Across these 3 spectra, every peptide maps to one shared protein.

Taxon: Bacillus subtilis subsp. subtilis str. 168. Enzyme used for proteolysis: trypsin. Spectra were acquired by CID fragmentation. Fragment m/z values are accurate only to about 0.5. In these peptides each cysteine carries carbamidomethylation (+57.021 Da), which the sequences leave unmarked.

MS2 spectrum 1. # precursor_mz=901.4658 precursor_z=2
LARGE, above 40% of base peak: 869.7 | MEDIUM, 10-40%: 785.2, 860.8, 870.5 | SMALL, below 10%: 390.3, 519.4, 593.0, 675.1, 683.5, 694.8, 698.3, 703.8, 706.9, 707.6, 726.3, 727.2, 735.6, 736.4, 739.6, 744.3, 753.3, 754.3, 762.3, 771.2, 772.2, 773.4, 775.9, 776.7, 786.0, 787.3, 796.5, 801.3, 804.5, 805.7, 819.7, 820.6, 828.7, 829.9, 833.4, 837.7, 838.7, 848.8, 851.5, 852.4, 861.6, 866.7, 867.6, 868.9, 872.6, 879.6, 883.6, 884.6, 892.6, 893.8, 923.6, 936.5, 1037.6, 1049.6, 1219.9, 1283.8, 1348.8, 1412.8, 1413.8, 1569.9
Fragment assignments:
* 390.3 = y4
* 936.5 = y9
* 703.8 = y13^2
* 753.3 = b7
* 866.7 = b8
* 1412.8 = b13
* 785.2 = b15^2
* 892.6 = prec-H2O^2
* 754.3 = b7 13C
* 867.6 = b8 13C
* 1413.8 = b13 13C
Assignment: HGTTRSLLGNM[Oxidation]VEGVSK
Match confidence: 0.99
Other contenders: none in contention

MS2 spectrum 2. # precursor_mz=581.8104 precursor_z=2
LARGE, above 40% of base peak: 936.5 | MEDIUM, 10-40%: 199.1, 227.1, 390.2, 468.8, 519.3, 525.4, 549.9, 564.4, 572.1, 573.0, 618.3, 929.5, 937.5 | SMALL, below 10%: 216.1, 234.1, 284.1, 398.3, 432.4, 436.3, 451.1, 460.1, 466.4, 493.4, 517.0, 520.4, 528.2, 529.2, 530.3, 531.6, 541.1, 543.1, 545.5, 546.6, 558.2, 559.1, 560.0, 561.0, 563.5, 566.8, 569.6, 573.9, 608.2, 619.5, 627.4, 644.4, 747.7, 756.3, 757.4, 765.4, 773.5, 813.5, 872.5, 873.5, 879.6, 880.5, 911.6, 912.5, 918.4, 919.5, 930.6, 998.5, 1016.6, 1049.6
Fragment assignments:
* 234.1 = y2
* 390.2 = y4
* 519.3 = y5
* 618.3 = y6
* 765.4 = y7
* 879.6 = y8
* 936.5 = y9
* 468.8 = y9^2
* 1049.6 = y10
* 525.4 = y10^2
* 227.1 = b2
* 284.1 = b3
* 398.3 = b4
* 644.4 = b6
* 773.5 = b7
* 929.5 = b9
* 1016.6 = b10
* 528.2 = b5-NH3
* 756.3 = b7-NH3
* 911.6 = b9-H2O
* 912.5 = b9-NH3
* 998.5 = b10-H2O
* 199.1 = a2
* 573.0 = prec-H2O^2
* 520.4 = y5 13C
* 529.2 = b5-NH3 13C
* 619.5 = y6 13C
* 757.4 = b7-NH3 13C
* 880.5 = y8 13C
* 930.6 = b9 13C
* 937.5 = y9 13C
Assignment: LLGNM[Oxidation]VEGVSK
Match confidence: 0.99
Other contenders: none in contention

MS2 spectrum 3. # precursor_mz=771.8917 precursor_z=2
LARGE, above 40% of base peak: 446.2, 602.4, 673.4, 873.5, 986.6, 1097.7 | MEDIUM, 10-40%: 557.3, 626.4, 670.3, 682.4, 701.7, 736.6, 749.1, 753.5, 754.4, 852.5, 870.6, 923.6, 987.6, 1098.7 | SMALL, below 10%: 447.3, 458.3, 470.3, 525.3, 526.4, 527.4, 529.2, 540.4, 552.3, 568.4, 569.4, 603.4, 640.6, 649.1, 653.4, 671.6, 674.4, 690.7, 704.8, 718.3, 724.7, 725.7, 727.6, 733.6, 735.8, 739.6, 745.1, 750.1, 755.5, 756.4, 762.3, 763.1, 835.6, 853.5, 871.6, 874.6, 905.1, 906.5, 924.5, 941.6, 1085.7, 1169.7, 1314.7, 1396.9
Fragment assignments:
* 446.2 = y4
* 602.4 = y5
* 673.4 = y6
* 873.5 = y8
* 986.6 = y9
* 1085.7 = y10
* 1314.7 = y12
* 458.3 = b4
* 557.3 = b5
* 670.3 = b6
* 870.6 = b8
* 941.6 = b9
* 1097.7 = b10
* 1396.9 = b13
* 653.4 = b6-NH3
* 753.5 = b7-H2O
* 852.5 = b8-H2O
* 923.6 = b9-H2O
* 447.3 = y4 13C
* 603.4 = y5 13C
* 674.4 = y6 13C
* 871.6 = b8 13C
* 874.6 = y8 13C
* 987.6 = y9 13C
* 1098.7 = b10 13C
Assignment: VEDNVLTVARPSDQ
Match confidence: 0.99
Other contenders: none in contention

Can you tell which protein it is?
Large ribosomal subunit protein uL6 (rplF, P46898).

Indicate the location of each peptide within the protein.
VEDNVLTVARPSDQ (46-59), HGTTRSLLGNMVEGVSK (66-82), LLGNMVEGVSK (72-82).

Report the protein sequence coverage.
Sequence coverage is 17% (31 of 179 residues).